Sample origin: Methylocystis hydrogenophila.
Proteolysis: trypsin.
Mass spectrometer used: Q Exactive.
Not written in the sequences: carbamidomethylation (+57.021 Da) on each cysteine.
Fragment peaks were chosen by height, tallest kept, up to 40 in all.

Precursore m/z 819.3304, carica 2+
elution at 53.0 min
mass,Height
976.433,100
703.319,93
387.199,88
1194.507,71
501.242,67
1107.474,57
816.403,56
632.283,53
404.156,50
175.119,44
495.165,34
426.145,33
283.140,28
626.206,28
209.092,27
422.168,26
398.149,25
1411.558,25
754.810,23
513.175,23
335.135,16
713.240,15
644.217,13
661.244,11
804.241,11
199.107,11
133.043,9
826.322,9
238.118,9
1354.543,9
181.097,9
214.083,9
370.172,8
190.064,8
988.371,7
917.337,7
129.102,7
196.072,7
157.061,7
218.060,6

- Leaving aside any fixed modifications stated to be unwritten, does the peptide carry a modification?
  Negative.

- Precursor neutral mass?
  M = (m/z − 1.00728) × 2 = 1636.646 Da.

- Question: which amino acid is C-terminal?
  Residue: arginine (R).

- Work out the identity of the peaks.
    175.12 y1
  387.20 y3
  501.24 y4
  632.28 y5
  703.32 y6
  816.40 y7
  976.43 y8
  1107.47 y9
  1194.51 y10
  1354.54 y11
  1411.56 y12
  754.81 y13²⁺
  370.17 y3-NH3
  209.09 b2-H2O
  426.15 b4-H2O
  513.18 b5-H2O
  644.22 b6-H2O
  804.24 b7-H2O
  917.34 b8-H2O
  988.37 b9-H2O
  199.11 a2
  190.06 int GC-CO
  218.06 int GC
  133.04 immonium C(cam)

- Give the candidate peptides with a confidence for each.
  EPGCSMCLAMNPDR
Est. probability: 99%
Other possibilities: none found